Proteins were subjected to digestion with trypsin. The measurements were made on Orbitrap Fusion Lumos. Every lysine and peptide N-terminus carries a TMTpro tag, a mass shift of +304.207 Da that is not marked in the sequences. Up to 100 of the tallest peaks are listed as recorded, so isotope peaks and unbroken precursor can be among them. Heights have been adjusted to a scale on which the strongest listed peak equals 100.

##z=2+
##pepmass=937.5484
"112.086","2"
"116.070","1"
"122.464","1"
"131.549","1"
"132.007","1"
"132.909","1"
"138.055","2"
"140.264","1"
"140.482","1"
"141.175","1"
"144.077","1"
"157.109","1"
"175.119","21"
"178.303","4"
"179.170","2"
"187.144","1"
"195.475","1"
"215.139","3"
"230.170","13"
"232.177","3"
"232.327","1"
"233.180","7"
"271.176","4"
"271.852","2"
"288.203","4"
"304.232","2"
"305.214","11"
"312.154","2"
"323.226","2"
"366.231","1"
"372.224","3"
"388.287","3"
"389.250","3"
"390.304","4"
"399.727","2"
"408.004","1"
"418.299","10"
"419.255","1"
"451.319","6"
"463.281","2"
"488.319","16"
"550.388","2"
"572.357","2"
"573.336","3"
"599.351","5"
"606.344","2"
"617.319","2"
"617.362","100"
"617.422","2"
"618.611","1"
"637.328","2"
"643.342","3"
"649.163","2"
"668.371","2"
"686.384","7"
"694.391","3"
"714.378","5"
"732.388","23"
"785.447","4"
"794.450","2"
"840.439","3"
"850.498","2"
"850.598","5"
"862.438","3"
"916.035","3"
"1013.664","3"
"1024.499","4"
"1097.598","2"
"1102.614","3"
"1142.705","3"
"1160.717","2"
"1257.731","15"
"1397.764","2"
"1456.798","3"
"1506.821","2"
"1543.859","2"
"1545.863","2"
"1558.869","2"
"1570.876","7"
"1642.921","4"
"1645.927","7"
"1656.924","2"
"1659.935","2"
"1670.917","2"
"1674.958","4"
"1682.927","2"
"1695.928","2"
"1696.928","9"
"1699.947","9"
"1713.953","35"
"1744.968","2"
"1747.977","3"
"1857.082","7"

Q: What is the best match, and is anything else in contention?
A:
* LKYEN(+0.98)EVTLR [0.99]

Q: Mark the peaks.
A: imm R-NH3 at 112.09, y1-H2O at 157.11, y1 at 175.12, TL-CO internal at 187.14, TL internal at 215.14, y2-NH3 at 271.18, y2 at 288.20, cleaved tag at 305.21, y3-NH3 at 372.22, y3 at 389.25, a1 at 390.30, b1 at 418.30, y4 at 488.32, y5-H2O at 599.35, y5 at 617.36, y6-H2O at 714.38, y6 at 732.39, KYEN(+0.98) internal at 840.44, b9 2+ at 850.50, b2 at 850.60, b3 at 1013.66, y8 at 1024.50, b4 at 1142.71, b5 at 1257.73, y9 at 1456.80